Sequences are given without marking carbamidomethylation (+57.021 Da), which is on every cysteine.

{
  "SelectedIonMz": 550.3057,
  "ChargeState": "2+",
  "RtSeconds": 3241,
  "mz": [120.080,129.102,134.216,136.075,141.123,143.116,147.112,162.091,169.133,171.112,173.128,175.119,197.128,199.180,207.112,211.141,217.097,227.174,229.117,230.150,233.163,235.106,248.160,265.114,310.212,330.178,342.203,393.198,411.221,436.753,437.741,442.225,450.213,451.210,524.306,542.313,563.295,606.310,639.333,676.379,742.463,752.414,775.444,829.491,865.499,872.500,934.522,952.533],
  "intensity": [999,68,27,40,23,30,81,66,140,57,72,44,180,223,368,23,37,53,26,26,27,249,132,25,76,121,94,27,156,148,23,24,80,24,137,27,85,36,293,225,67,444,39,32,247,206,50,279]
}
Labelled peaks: 147.112 [y(1) +K] | 248.160 [y(2) +T] | 411.221 [y(3) +Y] | 524.306 [y(4) +I] | 639.333 [y(5) +D] | 752.414 [y(6) +L] | 865.499 [y(7) +I] | 952.533 [y(8) +S] | 235.106 [b(2) +FS] | 129.102 [y(1)-H2O] | 230.150 [y(2)-H2O] | 934.522 [y(8)-H2O] | 217.097 [b(2)-H2O] | 330.178 [b(3)-H2O] | 207.112 [a(2)] | 199.180 [internal-IL-CO] | 227.174 [internal-IL] | 229.117 [internal-LD] | 342.203 [internal-ILD] | 120.080 [imm(F)] | 136.075 [imm(Y)]
Best match: FSILDIYTK (firm)
PTMs: none
Molecular formula: C53H82N10O15
Precursor error: +0.7 ppm
Organism: Caenorhabditis elegans
Neutral mass: 1098.597 Da
Order not fixed by the main ion series: none

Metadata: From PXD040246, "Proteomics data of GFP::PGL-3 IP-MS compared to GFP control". organism=Caenorhabditis elegans. Sample conditions: material: embryos; treatment: heat stress (26 °C); extract: GFP-Trap immunoprecipitation. Enzymatic digestion was performed using trypsin. Mass spectrometer Orbitrap Exploris 480, fragmentation HCD.